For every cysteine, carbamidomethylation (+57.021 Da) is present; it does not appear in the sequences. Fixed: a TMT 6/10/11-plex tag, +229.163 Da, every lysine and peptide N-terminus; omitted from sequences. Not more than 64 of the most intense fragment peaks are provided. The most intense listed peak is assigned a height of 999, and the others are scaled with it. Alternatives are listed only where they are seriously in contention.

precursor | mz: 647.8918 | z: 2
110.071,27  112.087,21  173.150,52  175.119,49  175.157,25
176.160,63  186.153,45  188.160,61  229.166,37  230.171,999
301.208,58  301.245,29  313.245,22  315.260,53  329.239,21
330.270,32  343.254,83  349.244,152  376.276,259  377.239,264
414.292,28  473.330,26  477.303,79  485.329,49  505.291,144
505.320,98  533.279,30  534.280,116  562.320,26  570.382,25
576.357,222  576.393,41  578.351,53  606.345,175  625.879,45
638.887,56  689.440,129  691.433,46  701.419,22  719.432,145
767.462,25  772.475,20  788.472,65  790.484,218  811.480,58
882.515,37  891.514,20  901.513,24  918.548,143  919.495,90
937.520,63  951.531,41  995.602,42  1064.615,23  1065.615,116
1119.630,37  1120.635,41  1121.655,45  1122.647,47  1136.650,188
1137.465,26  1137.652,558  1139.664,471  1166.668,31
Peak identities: 230.17 -> cleaved tag, 349.24 -> a1, 376.28 -> y1, 377.24 -> b1, 477.30 -> a2, 505.32 -> y2, 576.36 -> y3, 578.35 -> a3, 606.35 -> b3, 638.89 -> precursor-H2O^2, 689.44 -> y4, 691.43 -> a4, 701.42 -> b4-H2O, 719.43 -> b4, 918.55 -> y6
Proposed peptide: FQTLAEK
Confidence in the match: almost certain, 99%
Calculated monoisotopic mass: 1293.7698 Da
Observed mass: 1293.769 Da
Order not fixed by the main ion series: Q2-T3

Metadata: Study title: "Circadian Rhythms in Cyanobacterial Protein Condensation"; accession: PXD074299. Sampled organism(s): Synechococcus elongatus PCC 7942 = FACHB-805. The sample: strain: PCC 7942; time: dusk; extract: insoluble pellet fraction. Cleavage enzyme: trypsin. MS instrument: Orbitrap Fusion Lumos | fragmentation: HCD.